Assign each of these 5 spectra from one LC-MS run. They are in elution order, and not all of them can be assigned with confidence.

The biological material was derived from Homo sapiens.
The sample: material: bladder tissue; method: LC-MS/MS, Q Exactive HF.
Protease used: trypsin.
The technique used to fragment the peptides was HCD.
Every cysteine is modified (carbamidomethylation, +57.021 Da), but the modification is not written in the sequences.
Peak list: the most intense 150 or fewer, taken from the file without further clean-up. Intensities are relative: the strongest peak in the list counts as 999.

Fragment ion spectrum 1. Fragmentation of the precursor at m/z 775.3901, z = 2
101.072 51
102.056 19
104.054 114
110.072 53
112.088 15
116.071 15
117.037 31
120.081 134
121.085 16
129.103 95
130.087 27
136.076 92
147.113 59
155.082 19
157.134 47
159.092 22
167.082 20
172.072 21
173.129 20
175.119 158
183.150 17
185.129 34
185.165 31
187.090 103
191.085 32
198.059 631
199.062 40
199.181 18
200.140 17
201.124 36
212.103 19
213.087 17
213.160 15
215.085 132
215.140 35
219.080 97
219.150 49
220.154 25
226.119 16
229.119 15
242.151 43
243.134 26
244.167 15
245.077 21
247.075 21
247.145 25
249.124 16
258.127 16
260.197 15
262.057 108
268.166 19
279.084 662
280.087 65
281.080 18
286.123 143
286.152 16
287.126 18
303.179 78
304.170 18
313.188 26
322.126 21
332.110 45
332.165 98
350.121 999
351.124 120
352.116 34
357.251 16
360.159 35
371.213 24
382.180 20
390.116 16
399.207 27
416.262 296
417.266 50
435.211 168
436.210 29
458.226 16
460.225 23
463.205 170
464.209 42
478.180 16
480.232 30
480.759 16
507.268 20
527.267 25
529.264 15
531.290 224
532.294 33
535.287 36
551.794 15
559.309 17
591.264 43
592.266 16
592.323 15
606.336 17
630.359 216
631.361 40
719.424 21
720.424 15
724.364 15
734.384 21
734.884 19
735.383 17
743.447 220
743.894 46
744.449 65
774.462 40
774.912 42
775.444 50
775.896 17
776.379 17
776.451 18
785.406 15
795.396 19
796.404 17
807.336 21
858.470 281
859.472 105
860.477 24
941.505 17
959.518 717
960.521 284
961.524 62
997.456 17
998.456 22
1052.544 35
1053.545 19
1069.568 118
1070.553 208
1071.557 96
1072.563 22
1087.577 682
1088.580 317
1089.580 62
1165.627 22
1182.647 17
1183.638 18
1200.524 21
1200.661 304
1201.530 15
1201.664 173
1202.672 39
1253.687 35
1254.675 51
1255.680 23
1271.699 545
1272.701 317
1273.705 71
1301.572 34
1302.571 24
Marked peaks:
175.119 y1
303.179 y2
416.262 y3
531.290 y4
630.359 y5
743.447 y6
858.470 y7
959.518 y8
1087.577 y9
1200.661 y10
1271.699 y11
279.084 b2
350.121 b3
463.205 b4
591.264 b5
807.336 b7
286.152 y2-NH3
941.505 y8-H2O
1069.568 y9-H2O
1070.553 y9-NH3
535.287 y9-H2O++
1182.647 y10-H2O
1183.638 y10-NH3
592.323 y10-NH3++
1253.687 y11-H2O
1254.675 y11-NH3
215.085 b2-CH4SO
286.123 b3-CH4SO
332.110 b3-H2O
399.207 b4-CH4SO
527.267 b5-CH4SO
322.126 a3
435.211 a4
157.134 int(AL-CO)
185.129 int(AL)
185.165 int(IV-CO)
191.085 int(M[+15.9949]A-CO)
201.124 int(DI-CO)
213.160 int(IV)
219.080 int(M[+15.9949]A)
229.119 int(DI)
242.151 int(LQ)
313.188 int(ALQ)
332.165 int(M[+15.9949]AL)
458.226 int(LQTD)
460.225 int(M[+15.9949]ALQ)
101.072 imm Q
104.054 imm M
112.088 imm R-NH3
280.087 b2 isotope
287.126 b3-CH4SO isotope
351.124 b3 isotope
417.266 y3 isotope
436.210 a4 isotope
464.209 b4 isotope
532.294 y4 isotope
592.266 b5 isotope
631.361 y5 isotope
744.449 y6 isotope
859.472 y7 isotope
860.477 y7 2nd isotope
960.521 y8 isotope
961.524 y8 2nd isotope
1071.557 y9-NH3 isotope
1072.563 y9-NH3 2nd isotope
1088.580 y9 isotope
1089.580 y9 2nd isotope
1201.664 y10 isotope
1202.672 y10 2nd isotope
1255.680 y11-NH3 isotope
1272.701 y11 isotope
1273.705 y11 2nd isotope
Putative peptide: MM[+15.9949]ALQTDIVDLQR
Probability correct: 75%
Also possible: M[+15.9949]MALQTDIVDLQR, 20%
Same sequence; the site is what is uncertain.

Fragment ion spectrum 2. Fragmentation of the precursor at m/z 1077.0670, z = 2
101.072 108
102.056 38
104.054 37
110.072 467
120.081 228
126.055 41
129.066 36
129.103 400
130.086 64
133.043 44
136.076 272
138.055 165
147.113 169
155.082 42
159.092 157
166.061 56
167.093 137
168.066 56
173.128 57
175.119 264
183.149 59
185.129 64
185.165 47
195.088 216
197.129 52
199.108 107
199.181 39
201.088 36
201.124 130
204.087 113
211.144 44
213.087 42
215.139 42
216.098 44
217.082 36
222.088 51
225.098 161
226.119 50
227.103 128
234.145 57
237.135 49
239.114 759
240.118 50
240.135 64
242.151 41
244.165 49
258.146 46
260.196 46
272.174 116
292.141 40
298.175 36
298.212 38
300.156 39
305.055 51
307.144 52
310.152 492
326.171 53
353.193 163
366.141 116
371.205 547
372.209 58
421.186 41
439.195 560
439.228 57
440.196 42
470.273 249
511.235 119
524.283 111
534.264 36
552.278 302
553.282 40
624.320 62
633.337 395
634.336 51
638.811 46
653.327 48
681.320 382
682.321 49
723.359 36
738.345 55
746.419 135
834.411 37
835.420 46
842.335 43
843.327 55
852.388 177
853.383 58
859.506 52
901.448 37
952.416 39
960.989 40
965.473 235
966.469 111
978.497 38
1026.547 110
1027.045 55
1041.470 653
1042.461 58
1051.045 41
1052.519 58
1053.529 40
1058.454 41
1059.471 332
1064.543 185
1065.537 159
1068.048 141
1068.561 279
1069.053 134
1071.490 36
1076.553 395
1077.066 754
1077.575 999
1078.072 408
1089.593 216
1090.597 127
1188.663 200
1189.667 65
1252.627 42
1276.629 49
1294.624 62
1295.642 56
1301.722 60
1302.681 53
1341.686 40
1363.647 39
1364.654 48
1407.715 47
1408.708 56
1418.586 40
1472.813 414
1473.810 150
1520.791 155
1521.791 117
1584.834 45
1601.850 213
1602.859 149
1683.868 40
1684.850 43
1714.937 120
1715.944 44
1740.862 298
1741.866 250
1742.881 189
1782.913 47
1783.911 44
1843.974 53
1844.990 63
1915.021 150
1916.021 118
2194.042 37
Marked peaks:
147.113 y1
234.145 y2
371.205 y3
470.273 y4
633.337 y5
746.419 y6
859.506 y7
1089.593 y9
1188.663 y10
1472.813 y13
1601.850 y14
1714.937 y15
1843.974 y16
1915.021 y17
1026.547 y18++
239.114 b2
310.152 b3
439.195 b4
552.278 b5
681.320 b6
738.345 b7
852.388 b8
965.473 b9
1064.543 b10
1294.624 b12
1407.715 b13
1520.791 b14
1683.868 b15
1782.913 b16
129.103 y1-H2O
130.086 y1-NH3
353.193 y3-H2O
1584.834 y14-NH3
292.141 b3-H2O
421.186 b4-H2O
534.264 b5-H2O
1276.629 b12-H2O
638.811 b12-H2O++
524.283 a5
653.327 a6
1068.561 p-NH3++
1077.066 p++
173.128 int(VT-CO)
201.088 int(AE)
201.124 int(VT)
225.098 int(HS)
237.135 int(VH)
300.156 int(LEG)
102.056 imm E
110.072 imm H
136.076 imm Y
240.118 b2 isotope
372.209 y3 isotope
440.196 b4 isotope
553.282 b5 isotope
634.336 y5 isotope
682.321 b6 isotope
966.469 b9 isotope
1027.045 y18++ isotope
1065.537 b10 isotope
1069.053 p-NH3++ isotope
1077.575 p++ isotope
1078.072 p++ 2nd isotope
1090.597 y9 isotope
1189.667 y10 isotope
1408.708 b13 isotope
1473.810 y13 isotope
1521.791 b14 isotope
1602.859 y14 isotope
1715.944 y15 isotope
1783.911 b16 isotope
1844.990 y16 isotope
1916.021 y17 isotope
Putative peptide: THAELEGNLVTELIYVHSK
Probability correct: 99%
Also possible: none found
Monoisotopic mass: 2152.1164 Da; Mass error: +1.4 ppm; Intensity explained: 65%; Residues whose order the peaks leave open: T11-E12

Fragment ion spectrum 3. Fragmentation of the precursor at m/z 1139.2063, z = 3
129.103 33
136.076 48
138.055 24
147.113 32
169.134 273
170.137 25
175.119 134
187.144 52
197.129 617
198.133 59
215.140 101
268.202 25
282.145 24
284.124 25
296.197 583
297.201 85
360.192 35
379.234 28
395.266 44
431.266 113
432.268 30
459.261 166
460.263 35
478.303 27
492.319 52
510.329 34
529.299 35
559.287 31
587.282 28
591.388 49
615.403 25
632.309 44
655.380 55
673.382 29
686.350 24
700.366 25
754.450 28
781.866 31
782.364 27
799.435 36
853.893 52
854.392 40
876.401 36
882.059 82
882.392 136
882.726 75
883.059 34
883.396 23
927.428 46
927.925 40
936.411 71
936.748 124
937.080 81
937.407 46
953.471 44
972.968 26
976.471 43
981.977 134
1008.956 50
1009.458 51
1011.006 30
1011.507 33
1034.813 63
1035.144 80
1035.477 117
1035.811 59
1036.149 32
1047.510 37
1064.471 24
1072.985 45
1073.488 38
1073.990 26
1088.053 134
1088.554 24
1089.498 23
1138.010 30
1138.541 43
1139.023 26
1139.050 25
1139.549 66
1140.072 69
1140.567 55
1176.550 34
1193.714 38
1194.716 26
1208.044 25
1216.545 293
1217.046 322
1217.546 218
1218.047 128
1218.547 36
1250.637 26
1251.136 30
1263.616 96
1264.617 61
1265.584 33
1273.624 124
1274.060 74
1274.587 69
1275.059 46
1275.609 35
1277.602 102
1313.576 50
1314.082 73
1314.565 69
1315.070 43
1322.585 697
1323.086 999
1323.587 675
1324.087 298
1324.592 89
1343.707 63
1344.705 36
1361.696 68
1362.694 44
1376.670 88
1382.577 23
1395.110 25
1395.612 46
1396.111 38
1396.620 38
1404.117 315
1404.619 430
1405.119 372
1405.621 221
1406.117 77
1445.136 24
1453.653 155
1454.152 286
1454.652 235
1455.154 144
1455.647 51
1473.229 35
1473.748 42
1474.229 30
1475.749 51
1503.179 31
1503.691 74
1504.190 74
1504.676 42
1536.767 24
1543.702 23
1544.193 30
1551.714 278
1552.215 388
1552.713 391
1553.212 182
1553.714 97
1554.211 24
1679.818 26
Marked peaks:
175.119 y1
673.382 y5
1263.616 y11
632.309 y11++
781.866 y14++
853.893 y16++
927.428 y17++
1008.956 y18++
1072.985 y19++
1216.545 y22++
1274.060 y23++
1322.585 y24++
1404.117 y25++
1453.653 y26++
1503.179 y27++
1551.714 y28++
1034.813 y28+++
215.140 b2
510.329 b5
1064.471 y19-NH3++
1313.576 y24-H2O++
1395.110 y25-H2O++
1445.136 y26-NH3++
197.129 b2-H2O
296.197 b3-H2O
492.319 b5-H2O
591.388 b6-H2O
754.450 b7-H2O
187.144 a2
360.192 int(VYP)
395.266 int(VPVV)
459.261 int(PVVY)
136.076 imm Y
198.133 b2-H2O isotope
297.201 b3-H2O isotope
460.263 int(PVVY) isotope
782.364 y14++ isotope
854.392 y16++ isotope
927.925 y17++ isotope
1009.458 y18++ isotope
1035.144 y28+++ isotope
1035.477 y28+++ 2nd isotope
1035.811 y28+++ 3rd isotope
1073.488 y19++ isotope
1073.990 y19++ 2nd isotope
1217.046 y22++ isotope
1217.546 y22++ 2nd isotope
1218.047 y22++ 3rd isotope
1264.617 y11 isotope
1314.082 y24-H2O++ isotope
1323.086 y24++ isotope
1323.587 y24++ 2nd isotope
1324.087 y24++ 3rd isotope
1395.612 y25-H2O++ isotope
1396.111 y25-H2O++ 2nd isotope
1396.620 y25-H2O++ 3rd isotope
1404.619 y25++ isotope
1405.119 y25++ 2nd isotope
1405.621 y25++ 3rd isotope
1454.152 y26++ isotope
1454.652 y26++ 2nd isotope
1455.154 y26++ 3rd isotope
1503.691 y27++ isotope
1504.190 y27++ 2nd isotope
1552.215 y28++ isotope
1552.713 y28++ 2nd isotope
1553.212 y28++ 3rd isotope
Putative peptide: LTVPVVYPDGTEQYFGSPSDMASTAENIRDR
Probability correct: 99%
Also possible: none found
Monoisotopic mass: 3414.6038 Da; Mass error: -2.0 ppm; Intensity explained: 72%; Residues whose order the peaks leave open: L1-T2, G10-E12, G16-S17, P18-D20, M21-E26, N27-D30

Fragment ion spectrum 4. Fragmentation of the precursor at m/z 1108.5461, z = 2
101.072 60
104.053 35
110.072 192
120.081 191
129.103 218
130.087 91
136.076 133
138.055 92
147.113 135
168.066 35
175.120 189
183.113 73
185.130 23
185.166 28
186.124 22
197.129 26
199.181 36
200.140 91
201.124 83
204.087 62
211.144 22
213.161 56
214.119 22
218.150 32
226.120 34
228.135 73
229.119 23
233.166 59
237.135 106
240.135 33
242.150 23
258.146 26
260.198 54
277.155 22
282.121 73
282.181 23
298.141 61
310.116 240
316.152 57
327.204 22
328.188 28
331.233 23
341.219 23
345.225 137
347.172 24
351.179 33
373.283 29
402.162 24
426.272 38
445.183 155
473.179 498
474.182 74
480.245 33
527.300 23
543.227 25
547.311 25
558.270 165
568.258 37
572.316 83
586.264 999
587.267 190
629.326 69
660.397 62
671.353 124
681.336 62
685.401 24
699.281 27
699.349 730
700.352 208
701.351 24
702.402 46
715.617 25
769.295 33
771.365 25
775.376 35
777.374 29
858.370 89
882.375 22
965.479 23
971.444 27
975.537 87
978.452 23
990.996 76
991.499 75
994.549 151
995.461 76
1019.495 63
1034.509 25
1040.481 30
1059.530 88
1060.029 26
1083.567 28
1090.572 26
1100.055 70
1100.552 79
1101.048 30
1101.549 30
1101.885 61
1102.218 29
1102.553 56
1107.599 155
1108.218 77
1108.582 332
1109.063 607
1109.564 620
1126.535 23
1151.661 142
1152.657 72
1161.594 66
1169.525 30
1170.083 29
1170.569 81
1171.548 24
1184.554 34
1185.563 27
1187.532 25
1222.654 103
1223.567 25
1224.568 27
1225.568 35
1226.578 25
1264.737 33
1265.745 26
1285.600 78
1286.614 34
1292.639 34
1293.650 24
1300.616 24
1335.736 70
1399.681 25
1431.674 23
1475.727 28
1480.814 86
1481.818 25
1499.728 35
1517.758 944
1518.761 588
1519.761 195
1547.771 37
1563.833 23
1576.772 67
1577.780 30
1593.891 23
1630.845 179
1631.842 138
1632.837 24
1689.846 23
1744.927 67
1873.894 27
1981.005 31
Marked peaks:
147.113 y1
218.150 y2
331.233 y3
547.311 y5
660.397 y6
975.537 y9
1090.572 y10
1161.594 y11
1292.639 y12
1517.758 y14
1630.845 y15
310.116 b3
473.179 b4
586.264 b5
699.349 b6
1126.535 b10
129.103 y1-H2O
130.087 y1-NH3
200.140 y2-H2O
201.124 y2-NH3
568.258 b5-H2O
681.336 b6-H2O
282.121 a3
445.183 a4
558.270 a5
671.353 a6
185.130 int(LA)
211.144 int(IP)
226.120 int(PQ)
229.119 int(LD)
277.155 int(YI)
298.141 int(DSL-H2O)
316.152 int(DSL)
527.300 int(HYII)
543.227 int(PQMAD)
101.072 imm Q
104.053 imm M
110.072 imm H
136.076 imm Y
474.182 b4 isotope
587.267 b5 isotope
700.352 b6 isotope
701.351 b6 2nd isotope
1293.650 y12 isotope
1518.761 y14 isotope
1519.761 y14 2nd isotope
1631.842 y15 isotope
1632.837 y15 2nd isotope
Putative peptide: N[+0.9840]GHYIIPQMADSLDLSELAK
Probability correct: 99%
Also possible: none found
Monoisotopic mass: 2215.0831 Da; Mass error: -2.5 ppm; Intensity explained: 53%; Residues whose order the peaks leave open: N1-H3, P7-Q8, S12-D14, S16-E17

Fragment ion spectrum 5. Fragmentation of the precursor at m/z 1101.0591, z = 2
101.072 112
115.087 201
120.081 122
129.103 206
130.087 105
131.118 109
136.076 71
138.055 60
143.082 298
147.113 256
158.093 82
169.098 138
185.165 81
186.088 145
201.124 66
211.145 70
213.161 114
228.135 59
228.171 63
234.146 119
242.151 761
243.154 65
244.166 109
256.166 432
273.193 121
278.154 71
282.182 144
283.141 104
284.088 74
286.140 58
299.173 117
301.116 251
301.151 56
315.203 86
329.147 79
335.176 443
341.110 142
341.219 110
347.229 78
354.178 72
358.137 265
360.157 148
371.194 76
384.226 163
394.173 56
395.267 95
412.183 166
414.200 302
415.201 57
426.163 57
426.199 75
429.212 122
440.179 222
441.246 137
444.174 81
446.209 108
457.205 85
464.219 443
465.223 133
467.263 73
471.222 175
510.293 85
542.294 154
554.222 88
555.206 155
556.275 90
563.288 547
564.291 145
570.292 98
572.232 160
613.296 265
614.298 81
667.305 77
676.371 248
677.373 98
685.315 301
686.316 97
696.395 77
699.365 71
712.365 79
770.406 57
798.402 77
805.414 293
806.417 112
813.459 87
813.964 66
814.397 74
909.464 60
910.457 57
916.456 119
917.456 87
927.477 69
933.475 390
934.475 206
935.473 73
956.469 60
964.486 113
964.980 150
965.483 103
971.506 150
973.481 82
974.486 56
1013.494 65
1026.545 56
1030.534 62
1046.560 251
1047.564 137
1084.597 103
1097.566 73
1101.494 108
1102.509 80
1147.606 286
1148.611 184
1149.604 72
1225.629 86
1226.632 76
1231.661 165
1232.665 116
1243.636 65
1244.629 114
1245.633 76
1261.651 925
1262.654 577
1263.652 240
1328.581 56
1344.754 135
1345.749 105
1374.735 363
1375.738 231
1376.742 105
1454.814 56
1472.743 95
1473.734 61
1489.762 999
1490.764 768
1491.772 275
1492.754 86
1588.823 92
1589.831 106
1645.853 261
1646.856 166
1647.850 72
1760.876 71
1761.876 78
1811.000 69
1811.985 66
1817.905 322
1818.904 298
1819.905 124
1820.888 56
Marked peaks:
147.113 y1
278.154 y2
335.176 y3
464.219 y4
563.288 y5
676.371 y6
805.414 y7
933.475 y8
1046.560 y9
1147.606 y10
1261.651 y11
1374.735 y12
1489.762 y13
1588.823 y14
1645.853 y15
1760.876 y16
1817.905 y17
973.481 y18++
143.082 b1
256.166 b2
384.226 b3
441.246 b4
556.275 b5
613.296 b6
712.365 b7
129.103 y1-H2O
130.087 y1-NH3
446.209 y4-H2O
916.456 y8-NH3
1243.636 y11-H2O
1244.629 y11-NH3
1472.743 y13-NH3
964.486 y18-H2O++
115.087 a1
228.171 a2
158.093 int(QG-CO)
185.165 int(IV-CO)
186.088 int(QG)
213.161 int(IV)
228.135 int(IN)
242.151 int(IQ)
286.140 int(VEG)
299.173 int(IQG)
301.116 int(QGD)
329.147 int(GDGV)
358.137 int(QGDG)
371.194 int(LQE)
414.200 int(IQGD)
101.072 imm Q
243.154 int(IQ) isotope
415.201 int(IQGD) isotope
465.223 y4 isotope
564.291 y5 isotope
614.298 b6 isotope
677.373 y6 isotope
806.417 y7 isotope
917.456 y8-NH3 isotope
934.475 y8 isotope
935.473 y8 2nd isotope
964.980 y18-H2O++ isotope
965.483 y18-H2O++ 2nd isotope
1047.564 y9 isotope
1148.611 y10 isotope
1149.604 y10 2nd isotope
1245.633 y11-NH3 isotope
1262.654 y11 isotope
1263.652 y11 2nd isotope
1375.738 y12 isotope
1376.742 y12 2nd isotope
1473.734 y13-NH3 isotope
1490.764 y13 isotope
1491.772 y13 2nd isotope
1589.831 y14 isotope
1646.856 y15 isotope
1647.850 y15 2nd isotope
1761.876 y16 isotope
1818.904 y17 isotope
1819.905 y17 2nd isotope
Putative peptide: [+43.0058]-VIQGDGVDINTLQEIVEGMK
Probability correct: 99%
Also possible: none found
Monoisotopic mass: 2200.1045 Da; Mass error: -0.4 ppm; Intensity explained: 70%; Residues whose order the peaks leave open: none